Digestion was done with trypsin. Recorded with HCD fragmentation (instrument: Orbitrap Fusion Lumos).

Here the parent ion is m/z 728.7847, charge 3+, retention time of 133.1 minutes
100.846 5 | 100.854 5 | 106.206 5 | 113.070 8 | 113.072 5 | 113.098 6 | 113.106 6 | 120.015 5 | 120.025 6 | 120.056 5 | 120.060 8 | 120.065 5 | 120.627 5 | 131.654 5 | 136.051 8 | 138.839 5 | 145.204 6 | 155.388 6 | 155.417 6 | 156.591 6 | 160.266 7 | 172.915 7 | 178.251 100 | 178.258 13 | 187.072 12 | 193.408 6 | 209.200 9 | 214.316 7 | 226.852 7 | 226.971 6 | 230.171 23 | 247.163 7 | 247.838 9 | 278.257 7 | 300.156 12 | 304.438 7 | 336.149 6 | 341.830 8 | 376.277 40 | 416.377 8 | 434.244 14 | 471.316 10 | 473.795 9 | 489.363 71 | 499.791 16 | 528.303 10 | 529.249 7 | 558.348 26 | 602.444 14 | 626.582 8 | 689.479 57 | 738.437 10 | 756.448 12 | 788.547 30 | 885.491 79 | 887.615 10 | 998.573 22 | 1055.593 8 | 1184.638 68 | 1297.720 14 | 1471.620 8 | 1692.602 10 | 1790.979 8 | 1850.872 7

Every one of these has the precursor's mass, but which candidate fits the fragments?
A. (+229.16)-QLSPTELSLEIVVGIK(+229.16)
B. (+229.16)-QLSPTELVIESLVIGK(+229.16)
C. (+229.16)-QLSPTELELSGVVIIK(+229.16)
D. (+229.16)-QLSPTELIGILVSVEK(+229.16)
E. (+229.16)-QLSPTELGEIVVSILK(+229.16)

E, namely (+229.16)-QLSPTELGEIVVSILK(+229.16). How many b and y ions does each candidate match? 7 for A, 6 for B, 8 for C, 6 for D and 14 for E.

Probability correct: 0.99
Peak assignments:
mz,ion
187.072,GE internal
230.171,cleaved tag
300.156,ELG internal
376.277,y1
471.316,b2
489.363,y2
558.348,b3
602.444,y3
689.479,y4
738.437,b5-H2O
756.448,b5
788.547,y5
885.491,b6
887.615,y6
998.573,b7
1055.593,b8
1184.638,b9
1297.720,b10